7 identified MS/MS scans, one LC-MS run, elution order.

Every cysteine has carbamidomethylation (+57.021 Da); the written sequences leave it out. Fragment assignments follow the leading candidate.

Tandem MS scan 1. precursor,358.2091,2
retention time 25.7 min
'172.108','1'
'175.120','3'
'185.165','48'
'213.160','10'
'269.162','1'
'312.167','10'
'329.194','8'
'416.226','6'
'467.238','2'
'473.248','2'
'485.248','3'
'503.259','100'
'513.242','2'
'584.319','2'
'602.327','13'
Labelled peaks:
  175.12 y1 +R
  329.19 y3 +PG
  416.23 y4 +S
  503.26 y5 +S
  602.33 y6 +V
  213.16 b2 +LV
  312.17 y3-17
  485.25 y5-18
  584.32 y6-18
  185.17 a2
Shortlist:
1. LVSSPGR, firm, 99%
PTMs: none | Monoisotopic mass: 714.4024 Da | Organism: Homo sapiens | Stretches of unproven order: P5-G6

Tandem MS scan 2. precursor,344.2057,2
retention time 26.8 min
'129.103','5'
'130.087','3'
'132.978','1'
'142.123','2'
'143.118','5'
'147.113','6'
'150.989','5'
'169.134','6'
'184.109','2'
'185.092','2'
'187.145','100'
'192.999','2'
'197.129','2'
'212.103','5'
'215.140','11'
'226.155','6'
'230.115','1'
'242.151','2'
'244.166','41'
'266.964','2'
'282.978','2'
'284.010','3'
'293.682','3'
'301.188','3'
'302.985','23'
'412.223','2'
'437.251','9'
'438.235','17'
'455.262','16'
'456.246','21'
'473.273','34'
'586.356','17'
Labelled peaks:
  147.11 y1 +K
  244.17 y2 +P
  473.27 y4 +QT
  586.36 y5 +L
  293.68 y5(2+)
  215.14 b2 +TL
  129.10 y1-18
  130.09 y1-17
  226.16 y2-18
  455.26 y4-18
  456.25 y4-17
  197.13 b2-18
  187.15 a2
  212.10 QT-18 internal
  230.12 QT internal
  242.15 LQ internal
Shortlist:
1. TLQTPK, good, 95%
PTMs: none | Monoisotopic mass: 686.3963 Da | Organism: Homo sapiens | Stretches of unproven order: Q3-T4

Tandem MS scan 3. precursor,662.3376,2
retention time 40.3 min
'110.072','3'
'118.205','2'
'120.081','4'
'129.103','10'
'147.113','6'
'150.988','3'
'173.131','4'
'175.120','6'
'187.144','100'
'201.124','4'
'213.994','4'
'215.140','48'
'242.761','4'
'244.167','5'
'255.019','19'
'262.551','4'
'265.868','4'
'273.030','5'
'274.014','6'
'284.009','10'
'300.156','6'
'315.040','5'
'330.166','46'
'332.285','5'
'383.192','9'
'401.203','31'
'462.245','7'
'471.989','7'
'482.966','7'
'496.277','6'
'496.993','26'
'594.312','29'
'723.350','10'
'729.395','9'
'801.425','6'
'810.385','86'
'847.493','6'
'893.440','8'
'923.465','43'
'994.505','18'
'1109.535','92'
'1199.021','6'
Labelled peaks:
  147.11 y1 +K
  594.31 y6
  723.35 y7 +E
  810.39 y8 +S
  923.47 y9 +L
  462.25 y9(2+)
  994.51 y10 +A
  1109.54 y11 +D
  215.14 b2 +TL
  330.17 b3 +D
  401.20 b4 +A
  129.10 y1-18
  383.19 b4-18
  496.28 b5-18
  187.14 a2
  201.12 LS internal
  300.16 LDA internal
Shortlist:
1. TLDALSESSSSVK, firm, 99%
PTMs: none | Monoisotopic mass: 1322.6565 Da | Organism: Homo sapiens | Stretches of unproven order: T1-L2, S8-V12

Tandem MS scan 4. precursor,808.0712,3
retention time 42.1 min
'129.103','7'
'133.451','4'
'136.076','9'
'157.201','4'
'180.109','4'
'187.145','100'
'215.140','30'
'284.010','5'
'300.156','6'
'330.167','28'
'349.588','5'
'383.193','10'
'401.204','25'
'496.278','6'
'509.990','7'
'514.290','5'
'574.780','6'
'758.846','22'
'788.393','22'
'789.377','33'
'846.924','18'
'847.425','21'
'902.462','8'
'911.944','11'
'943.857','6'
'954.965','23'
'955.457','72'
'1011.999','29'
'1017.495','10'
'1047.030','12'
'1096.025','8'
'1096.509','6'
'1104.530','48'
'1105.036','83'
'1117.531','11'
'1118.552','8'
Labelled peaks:
  788.39 y7
  846.92 y16(2+)
  954.97 y18(2+) +SE
  1047.03 y20(2+) +AL
  1104.53 y21(2+) +D
  215.14 b2 +TL
  330.17 b3 +D
  401.20 b4 +A
  514.29 b5 +L
  1096.03 y21-17(2+)
  383.19 b4-18
  496.28 b5-18
  187.15 a2
  300.16 LDA internal
  847.43 y16(2+) 13C
  1105.04 y21(2+) 13C
Shortlist:
1. TLDALSESSSSVKTDLPQTAESR, good, 90%
PTMs: none | Monoisotopic mass: 2421.1871 Da | Organism: Homo sapiens | Stretches of unproven order: T1-L2, S6-E7, S8-L16, P17-R23

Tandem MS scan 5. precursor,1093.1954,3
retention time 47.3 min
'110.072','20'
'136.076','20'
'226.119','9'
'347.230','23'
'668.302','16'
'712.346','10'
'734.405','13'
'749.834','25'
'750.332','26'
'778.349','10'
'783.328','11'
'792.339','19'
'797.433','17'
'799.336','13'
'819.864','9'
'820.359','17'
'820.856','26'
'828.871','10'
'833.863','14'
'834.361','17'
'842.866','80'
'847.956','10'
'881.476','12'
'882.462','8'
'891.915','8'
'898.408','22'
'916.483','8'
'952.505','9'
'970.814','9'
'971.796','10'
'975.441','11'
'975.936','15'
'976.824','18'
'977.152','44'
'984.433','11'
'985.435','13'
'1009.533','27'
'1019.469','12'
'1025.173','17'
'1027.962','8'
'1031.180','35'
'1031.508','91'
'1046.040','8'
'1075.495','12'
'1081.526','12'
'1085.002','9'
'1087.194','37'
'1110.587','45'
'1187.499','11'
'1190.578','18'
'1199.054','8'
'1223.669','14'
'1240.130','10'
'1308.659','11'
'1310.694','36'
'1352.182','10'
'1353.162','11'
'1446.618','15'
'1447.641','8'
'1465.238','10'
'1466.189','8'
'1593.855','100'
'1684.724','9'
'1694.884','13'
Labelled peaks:
  347.23 y3 +SLK
  734.41 y7
  881.48 y8 +F
  952.51 y9 +A
  1009.53 y10 +G
  1110.59 y11 +T
  1223.67 y12 +I
  1310.69 y13 +S
  1593.86 y16 +PSV
  797.43 y16(2+)
  1694.88 y17 +T
  847.96 y17(2+)
  916.48 y18(2+) +H
  1046.04 y21(2+) +TAS
  1190.58 y24(2+) +SSD
  1240.13 y25(2+) +V
  1308.66 y26(2+) +H
  1352.18 y27(2+) +S
  976.82 y29(3+) +PQ
  1031.18 y30(3+) +Y
  799.34 b7
  898.41 b8 +V
  985.44 b9 +S
  1187.50 b11 +SD
  1446.62 b14 +TAS
  792.34 b15(2+) +H
  1684.72 b16 +T
  842.87 b16(2+)
  984.43 b19(2+) +PSV
  1027.96 b20(2+) +S
  1199.05 b24(2+)
  1466.19 b29(2+)
  783.33 b15-18(2+)
  833.86 b16-18(2+)
  834.36 b16-17(2+)
  975.44 b19-18(2+)
  975.94 b19-17(2+)
  1075.50 b21-18(2+)
  1087.19 precursor-18(3+)
  226.12 PQ internal
  110.07 Imm-H
  136.08 Imm-Y
  977.15 y29(3+) 13C
  1031.51 y30(3+) 13C
Shortlist:
1. ADYPQSHVSSDTASHTPSVSITGAFSNSVSLK, firm, 99%
PTMs: none | Monoisotopic mass: 3276.5535 Da | Organism: Homo sapiens | Stretches of unproven order: A1-D2, P4-Q5, S10-D11, T12-S14, P17-V19, S26-V29, S30-K32

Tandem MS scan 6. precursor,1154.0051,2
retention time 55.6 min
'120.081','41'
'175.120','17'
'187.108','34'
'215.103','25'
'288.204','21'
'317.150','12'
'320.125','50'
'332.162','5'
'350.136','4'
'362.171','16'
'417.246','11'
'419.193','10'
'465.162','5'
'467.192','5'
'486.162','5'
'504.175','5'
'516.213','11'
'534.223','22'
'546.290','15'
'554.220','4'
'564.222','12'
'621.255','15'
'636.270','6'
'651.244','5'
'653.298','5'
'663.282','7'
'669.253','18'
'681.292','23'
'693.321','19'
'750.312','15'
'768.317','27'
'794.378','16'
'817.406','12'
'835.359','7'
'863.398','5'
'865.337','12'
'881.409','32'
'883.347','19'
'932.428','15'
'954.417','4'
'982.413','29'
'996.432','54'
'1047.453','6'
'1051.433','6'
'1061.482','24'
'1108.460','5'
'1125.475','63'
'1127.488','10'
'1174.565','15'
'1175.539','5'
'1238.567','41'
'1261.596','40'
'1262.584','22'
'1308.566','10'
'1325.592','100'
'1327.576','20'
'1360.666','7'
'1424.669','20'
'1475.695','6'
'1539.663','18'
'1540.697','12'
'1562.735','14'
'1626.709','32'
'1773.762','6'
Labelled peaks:
  175.12 y1 +R
  288.20 y2 +I
  417.25 y3 +E
  546.29 y4 +E
  693.32 y5 +M(ox)
  794.38 y6 +T
  881.41 y7 +S
  996.43 y8 +D
  1125.48 y9 +E
  1238.57 y10 +L
  1325.59 y11 +S
  1424.67 y12 +V
  1539.66 y13 +D
  1626.71 y14 +S
  1773.76 y15 +F
  215.10 b2 +DV
  362.17 b3 +F
  419.19 b4 +G
  534.22 b5 +D
  681.29 b6 +F
  768.32 b7 +S
  883.35 b8 +D
  982.41 b9 +V
  817.41 y7-64
  863.40 y7-18
  932.43 y8-64
  1061.48 y9-64
  1108.46 y9-17
  1174.57 y10-64
  1261.60 y11-64
  1308.57 y11-17
  1360.67 y12-64
  1475.70 y13-64
  516.21 b5-18
  663.28 b6-18
  750.31 b7-18
  865.34 b8-18
  1051.43 b10-18
  187.11 a2
  653.30 a6
  954.42 a9
  320.13 FGD internal
  350.14 DFS internal
  465.16 DFSD internal
  467.19 FGDF internal
  120.08 Imm-F
Shortlist:
1. DVFGDFSDVSLEDSTM(ox)EEIR, firm, 99%
PTMs: oxidation on M16 | Monoisotopic mass: 2305.9896 Da | Organism: Homo sapiens | Stretches of unproven order: D1-V2

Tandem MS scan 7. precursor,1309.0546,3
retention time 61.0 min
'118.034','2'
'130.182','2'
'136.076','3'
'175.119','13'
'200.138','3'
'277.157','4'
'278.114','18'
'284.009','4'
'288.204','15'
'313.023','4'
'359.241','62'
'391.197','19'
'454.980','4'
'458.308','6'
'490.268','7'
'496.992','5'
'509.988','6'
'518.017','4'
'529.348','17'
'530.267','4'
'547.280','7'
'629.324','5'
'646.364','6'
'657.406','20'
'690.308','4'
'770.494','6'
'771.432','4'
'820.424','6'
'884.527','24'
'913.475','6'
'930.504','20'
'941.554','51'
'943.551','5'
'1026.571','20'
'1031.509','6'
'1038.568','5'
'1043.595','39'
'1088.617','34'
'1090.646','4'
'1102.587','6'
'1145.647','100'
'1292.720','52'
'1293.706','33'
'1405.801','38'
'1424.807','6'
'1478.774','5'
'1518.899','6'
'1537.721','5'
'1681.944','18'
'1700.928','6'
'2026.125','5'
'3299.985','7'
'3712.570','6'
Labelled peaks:
  175.12 y1 +R
  288.20 y2 +L
  359.24 y3 +A
  458.31 y4 +V
  529.35 y5 +A
  657.41 y6 +Q
  770.49 y7 +I
  884.53 y8 +N
  941.55 y9 +G
  1088.62 y10 +F
  1145.65 y11 +G
  1292.72 y12 +F
  1405.80 y13 +L
  1518.90 y14 +I
  1681.94 y15 +Y
  278.11 b2 +YN
  391.20 b3 +I
  490.27 b4 +V
  547.28 b5 +G
  646.36 b6 +V
  930.50 b9 +GNL
  1043.60 b10 +I
  1424.81 b14
  1700.93 b16 +YI
  530.27 b5-17
  629.32 b6-17
  913.48 b9-17
  1026.57 b10-17
  277.16 YI internal
  136.08 Imm-Y
Shortlist:
1. YNIVGVGNLIGPQVYITTNGAVYILFGFGNIQAVALR, firm, 99%
PTMs: none | Monoisotopic mass: 3924.1302 Da | Organism: Homo sapiens | Stretches of unproven order: Y1-N2, G7-L9, G11-V14, Y15-I16, T17-V22

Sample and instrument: Derived from Homo sapiens. The peptides come from proteins digested with trypsin. Fragmentation | HCD.